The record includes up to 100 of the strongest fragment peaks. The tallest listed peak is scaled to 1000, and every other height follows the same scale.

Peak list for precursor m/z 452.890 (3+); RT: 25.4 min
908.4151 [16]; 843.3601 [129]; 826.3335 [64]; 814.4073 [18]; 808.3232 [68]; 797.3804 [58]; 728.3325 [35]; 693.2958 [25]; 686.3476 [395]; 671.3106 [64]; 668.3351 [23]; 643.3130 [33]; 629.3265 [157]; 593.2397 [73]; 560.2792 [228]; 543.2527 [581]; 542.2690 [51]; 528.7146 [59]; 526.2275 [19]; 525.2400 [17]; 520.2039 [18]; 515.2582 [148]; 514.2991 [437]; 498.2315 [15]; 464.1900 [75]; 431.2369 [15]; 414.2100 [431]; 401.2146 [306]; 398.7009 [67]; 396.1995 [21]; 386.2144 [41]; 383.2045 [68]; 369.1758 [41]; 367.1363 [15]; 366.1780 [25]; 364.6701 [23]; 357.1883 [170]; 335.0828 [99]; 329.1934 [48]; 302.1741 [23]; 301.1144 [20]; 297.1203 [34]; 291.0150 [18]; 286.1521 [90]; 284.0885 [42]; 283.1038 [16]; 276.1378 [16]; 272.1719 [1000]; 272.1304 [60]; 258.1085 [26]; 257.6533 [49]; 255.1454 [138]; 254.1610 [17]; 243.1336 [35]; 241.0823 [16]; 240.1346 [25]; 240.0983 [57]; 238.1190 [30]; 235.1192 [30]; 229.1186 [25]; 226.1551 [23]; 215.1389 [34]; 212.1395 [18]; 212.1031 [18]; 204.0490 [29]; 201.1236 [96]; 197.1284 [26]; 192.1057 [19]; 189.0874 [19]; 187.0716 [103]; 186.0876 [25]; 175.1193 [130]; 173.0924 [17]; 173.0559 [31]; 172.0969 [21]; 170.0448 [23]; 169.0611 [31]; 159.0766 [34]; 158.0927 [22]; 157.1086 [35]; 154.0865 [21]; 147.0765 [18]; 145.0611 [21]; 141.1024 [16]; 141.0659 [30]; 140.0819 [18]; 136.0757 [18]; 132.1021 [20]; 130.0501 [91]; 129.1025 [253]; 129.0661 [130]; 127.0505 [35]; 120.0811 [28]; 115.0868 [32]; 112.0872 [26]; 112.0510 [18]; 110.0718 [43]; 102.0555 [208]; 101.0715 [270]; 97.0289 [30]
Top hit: REAGEQGDIEPR, almost certain
Modified residues: none | From protein: Ras GTPase-activating protein-binding protein 1 (G3BP1, Q13283) | Neutral mass: 1355.648 Da
Fragment matches:
  175.12 y1
  272.17 y2
  401.21 y3
  514.30 y4
  257.65 y4 2+
  629.33 y5
  686.35 y6
  814.41 y7
  286.15 b2
  357.19 b3
  414.21 b4
  543.25 b5
  272.13 b5 2+
  671.31 b6
  728.33 b7
  364.67 b7 2+
  843.36 b8
  157.11 y1-H2O
  158.09 y1-NH3
  254.16 y2-H2O
  255.15 y2-NH3
  383.20 y3-H2O
  192.11 y3-H2O 2+
  668.34 y6-H2O
  797.38 y7-NH3
  398.70 y7-H2O 2+
  396.20 b4-H2O
  525.24 b5-H2O
  526.23 b5-NH3
  826.33 b8-NH3
  329.19 a3
  386.21 a4
  515.26 a5
  643.31 a6
  129.07 internal-AG
  145.06 internal-GD-CO
  159.08 internal-GE-CO
  169.06 internal-GE-H2O
  173.06 internal-GD
  186.09 internal-QG
  187.07 internal-GE
  201.12 internal-DI-CO
  215.14 internal-IE-CO
  229.12 internal-DI
  240.10 internal-EQ-H2O
  243.13 internal-IE
  258.11 internal-EQ
  301.11 internal-QGD
  101.07 imm Q
  102.06 imm E
  112.09 imm R-NH3

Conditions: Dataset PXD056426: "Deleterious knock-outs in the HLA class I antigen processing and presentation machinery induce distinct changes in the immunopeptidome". Derived from Homo sapiens. Sample conditions: strain: HAP1; material: cultured cells; extract: HLA class I immunopeptides (W6/32 immunoprecipitation). Take into account that no protease digestion was applied to these peptides. MS2 spectra: HCD, acquired on Q Exactive HF.